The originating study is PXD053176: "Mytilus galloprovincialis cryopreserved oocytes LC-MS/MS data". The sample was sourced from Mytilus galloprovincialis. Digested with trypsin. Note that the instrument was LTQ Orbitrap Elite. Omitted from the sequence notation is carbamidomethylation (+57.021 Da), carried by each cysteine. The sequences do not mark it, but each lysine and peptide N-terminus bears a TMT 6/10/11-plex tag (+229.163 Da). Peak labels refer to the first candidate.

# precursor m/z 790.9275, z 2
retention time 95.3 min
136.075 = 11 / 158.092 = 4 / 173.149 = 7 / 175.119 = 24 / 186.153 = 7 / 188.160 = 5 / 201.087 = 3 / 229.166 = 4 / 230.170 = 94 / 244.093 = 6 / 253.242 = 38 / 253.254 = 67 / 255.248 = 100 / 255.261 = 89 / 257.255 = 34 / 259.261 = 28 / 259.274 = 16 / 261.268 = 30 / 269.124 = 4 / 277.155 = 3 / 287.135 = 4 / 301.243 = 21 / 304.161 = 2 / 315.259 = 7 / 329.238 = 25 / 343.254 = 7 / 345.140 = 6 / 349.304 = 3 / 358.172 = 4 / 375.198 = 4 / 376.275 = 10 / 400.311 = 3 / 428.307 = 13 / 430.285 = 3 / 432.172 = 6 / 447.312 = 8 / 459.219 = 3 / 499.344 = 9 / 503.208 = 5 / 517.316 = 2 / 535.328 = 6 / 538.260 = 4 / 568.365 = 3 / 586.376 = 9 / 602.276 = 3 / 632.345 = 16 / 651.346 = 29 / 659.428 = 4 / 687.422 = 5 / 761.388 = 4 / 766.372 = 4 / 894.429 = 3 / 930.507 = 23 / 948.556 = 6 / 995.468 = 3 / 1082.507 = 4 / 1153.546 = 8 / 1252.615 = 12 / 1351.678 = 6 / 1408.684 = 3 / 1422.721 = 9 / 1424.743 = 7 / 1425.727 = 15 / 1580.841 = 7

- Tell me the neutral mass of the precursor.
  Computed: 1579.840 Da. Method: (m/z − 1.00728) × 2.

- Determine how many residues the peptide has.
  Residues: 12.

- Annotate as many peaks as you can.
  136.075 is immonium Y | 158.092 is y1-NH3 | 175.119 is y1 | 230.170 is intact tag | 287.135 is y2-NH3 | 301.243 is a1 | 304.161 is y2 | 329.238 is b1 | 345.140 is TQD internal | 358.172 is y3-NH3 | 375.198 is y3 | 400.311 is a2 | 428.307 is b2 | 432.172 is STQD internal | 499.344 is b3 | 538.260 is y4 | 568.365 is b4-H2O | 586.376 is b4 | 651.346 is y5 | 659.428 is a5 | 687.422 is b5 | 766.372 is y6 | 894.429 is y7 | 930.507 is b7 | 1082.507 is y9 | 1153.546 is y10 | 1252.615 is y11 | 1580.841 is precursor

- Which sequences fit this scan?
  VVASTQDIYAER, secure, 99%

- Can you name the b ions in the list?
  b1, b2, b3, b4, b5 and b7.

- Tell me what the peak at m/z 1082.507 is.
  The signal at m/z 1082.507 corresponds to y9, namely the last 9 residues (STQDIYAER), charge 1+.

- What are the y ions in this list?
  y1, y2, y3, y4, y5, y6, y7, y9, y10 and y11.